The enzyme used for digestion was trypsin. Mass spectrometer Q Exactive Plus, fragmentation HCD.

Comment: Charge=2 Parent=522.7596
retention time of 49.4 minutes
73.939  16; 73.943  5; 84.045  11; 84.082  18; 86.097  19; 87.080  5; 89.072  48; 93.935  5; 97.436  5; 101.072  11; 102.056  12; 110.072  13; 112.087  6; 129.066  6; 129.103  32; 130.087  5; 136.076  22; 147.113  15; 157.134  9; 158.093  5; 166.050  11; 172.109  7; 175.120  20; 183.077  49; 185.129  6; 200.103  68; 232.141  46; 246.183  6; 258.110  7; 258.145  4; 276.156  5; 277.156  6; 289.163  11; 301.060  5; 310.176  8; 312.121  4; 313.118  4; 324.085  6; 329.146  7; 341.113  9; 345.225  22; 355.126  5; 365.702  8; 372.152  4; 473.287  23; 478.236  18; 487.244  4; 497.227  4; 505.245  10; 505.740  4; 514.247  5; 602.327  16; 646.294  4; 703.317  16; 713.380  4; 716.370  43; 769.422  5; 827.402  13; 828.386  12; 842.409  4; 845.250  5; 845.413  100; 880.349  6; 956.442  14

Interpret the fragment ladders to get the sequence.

Precursor record: m/z 522.7596 | charge 2+ | neutral mass 1043.505 Da.

For the y series, read from the C-terminus and start from water plus a proton (19.018):
y1 175.120: +156.102 = R
y2 232.141: +57.021 = G
y3 345.225: +113.084 = L/I
y4 473.287: +128.062 = Q
y5 602.327: +129.040 = E
y6 716.370: +114.043 = N
y7 845.413: +129.043 = E
MH+ exceeds the last y ion by 199.10, corresponding to a gap consistent with A + Q

b series, read from the N-terminus, starting from a proton (1.007):
b2 200.103: +199.096 = a gap consistent with A + Q
b3 329.146: +129.043 = E

That gives {199.096}ENEQLGR; these steps do not settle the rest. Any L could be I.

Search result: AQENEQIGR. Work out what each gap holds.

199.096 Da is AQ, whose residues add up to 199.096.
Calculated mass 1043.500 Da; observed 1043.505 Da.

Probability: 0.99
Peaks accounted for: {"84.045": "imm E-H2O", "86.097": "imm L/I", "101.072": "imm Q", "102.056": "imm E", "112.087": "imm R-NH3", "158.093": "y1-NH3", "172.109": "a2", "175.120": "y1", "183.077": "b2-NH3", "200.103": "b2", "232.141": "y2", "258.110": "internal-QE", "312.121": "b3-NH3", "329.146": "b3", "345.225": "y3", "372.152": "internal-QEN", "473.287": "y4", "478.236": "y8-H2O^2", "487.244": "y8^2", "514.247": "parent-NH3^2", "602.327": "y5", "716.370": "y6", "827.402": "y7-H2O", "828.386": "y7-NH3", "845.413": "y7", "956.442": "y8-NH3"}